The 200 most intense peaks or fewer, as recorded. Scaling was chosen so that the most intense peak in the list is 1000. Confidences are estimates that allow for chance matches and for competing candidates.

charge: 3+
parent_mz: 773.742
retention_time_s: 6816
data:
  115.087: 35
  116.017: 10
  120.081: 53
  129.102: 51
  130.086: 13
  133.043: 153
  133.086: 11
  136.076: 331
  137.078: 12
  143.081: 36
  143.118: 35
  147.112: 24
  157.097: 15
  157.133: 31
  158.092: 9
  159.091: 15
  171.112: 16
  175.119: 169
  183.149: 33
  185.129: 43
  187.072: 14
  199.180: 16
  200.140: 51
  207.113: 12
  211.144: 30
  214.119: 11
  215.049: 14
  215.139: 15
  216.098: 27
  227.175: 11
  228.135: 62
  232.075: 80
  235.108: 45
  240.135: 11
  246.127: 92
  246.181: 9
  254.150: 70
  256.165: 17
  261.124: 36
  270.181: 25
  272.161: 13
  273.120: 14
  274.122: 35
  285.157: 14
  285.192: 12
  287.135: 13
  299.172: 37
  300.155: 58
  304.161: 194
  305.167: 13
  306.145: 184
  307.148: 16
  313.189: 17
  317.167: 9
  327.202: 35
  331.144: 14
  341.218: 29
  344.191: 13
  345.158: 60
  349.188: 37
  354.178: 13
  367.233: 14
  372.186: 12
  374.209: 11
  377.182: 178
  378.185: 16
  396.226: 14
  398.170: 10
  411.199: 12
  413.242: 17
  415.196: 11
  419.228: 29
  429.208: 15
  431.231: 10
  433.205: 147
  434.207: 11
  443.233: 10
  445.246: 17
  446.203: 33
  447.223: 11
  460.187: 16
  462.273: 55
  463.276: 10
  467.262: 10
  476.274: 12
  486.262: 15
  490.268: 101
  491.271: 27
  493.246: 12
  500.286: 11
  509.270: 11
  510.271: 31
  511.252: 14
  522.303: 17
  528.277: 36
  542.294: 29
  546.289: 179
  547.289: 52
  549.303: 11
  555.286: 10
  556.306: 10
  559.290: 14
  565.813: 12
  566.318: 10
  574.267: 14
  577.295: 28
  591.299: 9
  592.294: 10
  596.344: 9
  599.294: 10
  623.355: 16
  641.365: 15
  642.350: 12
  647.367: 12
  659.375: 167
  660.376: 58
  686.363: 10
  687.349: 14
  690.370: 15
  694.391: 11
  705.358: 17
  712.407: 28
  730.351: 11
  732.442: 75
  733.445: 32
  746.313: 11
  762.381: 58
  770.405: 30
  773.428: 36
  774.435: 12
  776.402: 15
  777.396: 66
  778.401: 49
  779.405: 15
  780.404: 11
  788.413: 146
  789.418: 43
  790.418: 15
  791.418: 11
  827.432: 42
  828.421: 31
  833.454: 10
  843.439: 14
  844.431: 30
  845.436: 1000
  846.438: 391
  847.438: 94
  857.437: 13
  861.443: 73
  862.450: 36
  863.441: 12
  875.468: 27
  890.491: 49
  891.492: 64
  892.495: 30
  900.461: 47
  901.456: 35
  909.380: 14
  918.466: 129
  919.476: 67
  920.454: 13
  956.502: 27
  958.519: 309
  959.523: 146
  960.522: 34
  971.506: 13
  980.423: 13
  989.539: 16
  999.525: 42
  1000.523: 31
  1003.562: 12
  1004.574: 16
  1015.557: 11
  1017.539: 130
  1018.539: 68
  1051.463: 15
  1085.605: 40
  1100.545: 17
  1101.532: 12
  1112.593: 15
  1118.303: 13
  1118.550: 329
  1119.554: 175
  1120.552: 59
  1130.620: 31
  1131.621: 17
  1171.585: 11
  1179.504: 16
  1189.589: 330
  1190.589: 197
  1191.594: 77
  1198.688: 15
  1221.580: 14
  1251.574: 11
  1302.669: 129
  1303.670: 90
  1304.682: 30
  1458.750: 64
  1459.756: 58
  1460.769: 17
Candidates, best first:
1. AAYALSQGVGVIAC(cam)IGELLEER [confident, 99%]
Theoretical neutral mass: 2318.1940 Da
Intensity explained: 81%
Bonds covered: 20 of 21
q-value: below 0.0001
From protein: Triosephosphate isomerase, chloroplastic (A0A3Q7EU87)
Location: 184-205
Protein's organism: Solanum lycopersicum
Neutral mass: 2318.204 Da
Order taken from the database: none
Fragment annotation: 115.09 [a2+], 129.10 [int(GV-CO)], 133.04 [immonium C(cam)], 136.08 [immonium Y], 137.08 [immonium Y isotope], 143.08 [b2+], 143.12 [int(IG-CO)], 157.10 [int(GV)], 157.13 [int(AL-CO)], 158.09 [y1-NH3+], 171.11 [int(IG)], 175.12 [y1+], 185.13 [int(AL)], 187.07 [int(GE)], 199.18 [int(LL-CO)], 207.11 [int(AY-CO)], 214.12 [int(GVG)], 216.10 [int(SQ)], 227.18 [int(LL)], 232.08 [int(AC(cam))], 235.11 [int(AY)], 246.13 [int(C(cam)I-CO)], 254.15 [int(ALS-H2O)], 256.17 [int(VGV)], 270.18 [int(GVI)], 272.16 [int(ALS)], 273.12 [int(SQG)], 274.12 [int(C(cam)I)], 285.16 [int(QGV)], 287.14 [y2-NH3+], 300.16 [int(IGE)], 304.16 [y2+], 305.17 [y2+ isotope], 306.15 [b3+], 307.15 [b3+ isotope], 313.19 [int(GVGV)], 331.14 [int(C(cam)IG)], 345.16 [int(IAC(cam))], 349.19 [a4+], 372.19 [int(SQGV)], 377.18 [b4+], 378.19 [b4+ isotope], 413.24 [int(IGEL)], 415.20 [y3-H2O+], 419.23 [int(AYAL)], 433.21 [y3+], 434.21 [y3+ isotope], 460.19 [int(C(cam)IGE)], 462.27 [a5+], 463.28 [a5+ isotope], 490.27 [b5+], 491.27 [b5+ isotope], 528.28 [y4-H2O+], 546.29 [y4+], 547.29 [y4+ isotope], 549.30 [a6+], 559.29 [b6-H2O+], 577.30 [b6+], 641.37 [y5-H2O+], 642.35 [y5-NH3+], 659.38 [y5+], 660.38 [y5+ isotope], 687.35 [b7-H2O+], 705.36 [b7+], 762.38 [b8+], 770.41 [y6-H2O+], 788.41 [y6+], 789.42 [y6+ isotope], 790.42 [y6+ 2nd isotope], 791.42 [y6+ 3rd isotope], 827.43 [y7-H2O+], 833.45 [a9+], 843.44 [b9-H2O+], 845.44 [y7+], 846.44 [y7+ isotope], 847.44 [y7+ 2nd isotope], 861.44 [b9+], 862.45 [b9+ isotope], 863.44 [y16-NH3++], 900.46 [b10-H2O+], 918.47 [b10+], 919.48 [b10+ isotope], 958.52 [y8+], 959.52 [y8+ isotope], 960.52 [y8+ 2nd isotope], 989.54 [a11+], 999.53 [b11-H2O+], 1000.52 [b11-H2O+ isotope], 1017.54 [b11+], 1018.54 [b11+ isotope], 1100.55 [y9-H2O+], 1101.53 [y9-NH3+], 1118.55 [y9+], 1119.55 [y9+ isotope], 1120.55 [y9+ 2nd isotope], 1130.62 [b12+], 1131.62 [b12+ isotope], 1171.59 [y10-H2O+], 1189.59 [y10+], 1190.59 [y10+ isotope], 1191.59 [y10+ 2nd isotope], 1302.67 [y11+], 1303.67 [y11+ isotope], 1304.68 [y11+ 2nd isotope], 1458.75 [y13+], 1459.76 [y13+ isotope], 1460.77 [y13+ 2nd isotope]
Further peaks fit a co-eluting peptide: NILETSGAVAIAGAAAYC(cam)EFYK (3+, m/z 773.71): 147.11 [y1+], 228.14 [b2+], 341.22 [b3+], 746.31 [y5+], 909.38 [y6+], 956.50 [b10+], 980.42 [y7+]

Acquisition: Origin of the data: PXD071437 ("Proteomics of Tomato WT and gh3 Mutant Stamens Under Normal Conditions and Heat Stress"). The biological material was derived from Solanum lycopersicum. Experimental condition: strain: Micro-Tom; material: stamens from 10 mm floral buds. Digestion of the proteins employed trypsin. Acquisition was done on Q Exactive.